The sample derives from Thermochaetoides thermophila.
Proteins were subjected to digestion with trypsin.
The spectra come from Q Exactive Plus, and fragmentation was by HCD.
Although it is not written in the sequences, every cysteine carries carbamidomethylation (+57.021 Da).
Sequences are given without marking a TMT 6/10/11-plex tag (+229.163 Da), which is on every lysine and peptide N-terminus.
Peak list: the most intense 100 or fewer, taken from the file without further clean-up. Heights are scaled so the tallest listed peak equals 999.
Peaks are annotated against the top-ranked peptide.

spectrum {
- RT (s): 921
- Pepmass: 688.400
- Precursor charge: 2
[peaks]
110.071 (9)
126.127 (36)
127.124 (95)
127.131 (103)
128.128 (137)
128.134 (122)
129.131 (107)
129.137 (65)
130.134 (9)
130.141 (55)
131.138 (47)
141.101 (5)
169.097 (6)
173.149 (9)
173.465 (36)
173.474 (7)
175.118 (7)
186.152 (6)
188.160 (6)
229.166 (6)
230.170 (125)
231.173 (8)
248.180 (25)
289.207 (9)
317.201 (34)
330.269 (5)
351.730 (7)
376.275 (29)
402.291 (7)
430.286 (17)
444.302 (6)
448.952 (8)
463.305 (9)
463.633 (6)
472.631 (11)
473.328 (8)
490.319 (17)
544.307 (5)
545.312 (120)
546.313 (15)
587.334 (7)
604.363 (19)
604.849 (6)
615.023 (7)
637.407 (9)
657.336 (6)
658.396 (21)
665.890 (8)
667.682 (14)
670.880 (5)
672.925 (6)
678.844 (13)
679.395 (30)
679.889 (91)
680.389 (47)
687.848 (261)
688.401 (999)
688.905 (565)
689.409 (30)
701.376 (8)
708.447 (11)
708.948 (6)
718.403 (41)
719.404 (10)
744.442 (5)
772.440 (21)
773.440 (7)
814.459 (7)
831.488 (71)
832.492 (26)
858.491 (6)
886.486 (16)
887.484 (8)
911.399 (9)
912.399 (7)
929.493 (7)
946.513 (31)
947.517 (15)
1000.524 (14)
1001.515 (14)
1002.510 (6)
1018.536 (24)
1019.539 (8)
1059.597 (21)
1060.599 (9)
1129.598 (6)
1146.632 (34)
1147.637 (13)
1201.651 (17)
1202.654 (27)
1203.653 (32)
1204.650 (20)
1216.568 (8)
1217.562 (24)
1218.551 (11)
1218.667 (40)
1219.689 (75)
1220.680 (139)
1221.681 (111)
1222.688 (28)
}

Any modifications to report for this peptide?
None to report.

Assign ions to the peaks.
376.275 [y1], 490.319 [y2], 604.363 [y3], 718.403 [y4], 831.488 [y5], 946.513 [y6], 1059.597 [y7], 317.201 [b1], 430.286 [b2], 545.312 [b3], 658.396 [b4], 772.440 [b5], 886.486 [b6], 1000.524 [b7], 587.334 [y3-NH3], 701.376 [y4-NH3], 814.459 [y5-NH3], 929.493 [y6-NH3], 289.207 [a1], 402.291 [a2], 744.442 [a5], 858.491 [a6], 679.395 [precursor-H2O++], 679.889 [precursor-NH3++], 688.401 [precursor++], 230.170 [tag ion], 126.127 [tag reporter], 127.124 [tag reporter], 127.131 [tag reporter], 128.128 [tag reporter], 128.134 [tag reporter], 129.131 [tag reporter], 129.137 [tag reporter], 130.134 [tag reporter], 130.141 [tag reporter], 131.138 [tag reporter], 231.173 [tag ion 13C], 546.313 [b3 13C], 680.389 [precursor-NH3++ 13C], 688.905 [precursor++ 13C], 689.409 [precursor++ 13C2], 719.404 [y4 13C], 773.440 [b5 13C], 832.492 [y5 13C], 887.484 [b6 13C], 947.517 [y6 13C], 1060.599 [y7 13C]

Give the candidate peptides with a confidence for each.
SLDINNNK - 99%

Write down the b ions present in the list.
b1, b2, b3, b4, b5, b6 and b7.

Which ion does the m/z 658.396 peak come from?
The peak at m/z 658.396 is assigned to b4, which represents the first 4 residues (SLDI), charge 1+.

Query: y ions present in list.
y1, y2, y3, y4, y5, y6 and y7.

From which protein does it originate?
Putative cell wall protein (CTHT_0063570, G0SEF6, Chaetomium thermophilum), residues 155 to 162.